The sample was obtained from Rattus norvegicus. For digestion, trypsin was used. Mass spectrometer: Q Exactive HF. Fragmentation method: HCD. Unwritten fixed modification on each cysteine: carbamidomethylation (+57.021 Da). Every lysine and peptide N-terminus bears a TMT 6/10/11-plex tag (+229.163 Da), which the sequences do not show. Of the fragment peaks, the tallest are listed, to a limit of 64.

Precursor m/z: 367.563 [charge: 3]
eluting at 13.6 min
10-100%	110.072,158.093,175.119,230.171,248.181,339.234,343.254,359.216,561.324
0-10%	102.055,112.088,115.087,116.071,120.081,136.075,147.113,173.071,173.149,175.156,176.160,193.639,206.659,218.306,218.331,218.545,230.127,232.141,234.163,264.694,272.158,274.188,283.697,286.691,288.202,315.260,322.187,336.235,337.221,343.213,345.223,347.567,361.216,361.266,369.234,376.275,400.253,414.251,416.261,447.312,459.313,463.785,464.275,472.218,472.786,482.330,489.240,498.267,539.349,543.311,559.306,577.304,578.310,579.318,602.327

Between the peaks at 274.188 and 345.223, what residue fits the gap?
The gap amounts to 71.035; the matching residue is alanine (A) at residue mass 71.037.

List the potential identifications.
RLGEAAVR - near certain, 99%

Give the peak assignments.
{"175.12": "y1", "230.17": "intact tag", "158.09": "y1-NH3", "416.26": "y4", "112.09": "R-NH3 immonium", "102.06": "E immonium", "414.25": "b6²⁺", "539.35": "b3-NH3", "345.22": "y3", "193.64": "b1²⁺", "274.19": "y2", "602.33": "y6", "343.21": "b4²⁺", "463.79": "b7²⁺", "482.33": "b2-NH3"}

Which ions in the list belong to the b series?
b1, b4, b6 and b7.

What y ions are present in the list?
y1, y2, y3, y4 and y6.

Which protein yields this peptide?
Methylcrotonoyl-CoA carboxylase subunit alpha, mitochondrial (Mccc1, Q5I0C3), residues 297 to 304.

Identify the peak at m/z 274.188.
The signal at m/z 274.188 is annotated y2: the last 2 residues (VR), charge 1+.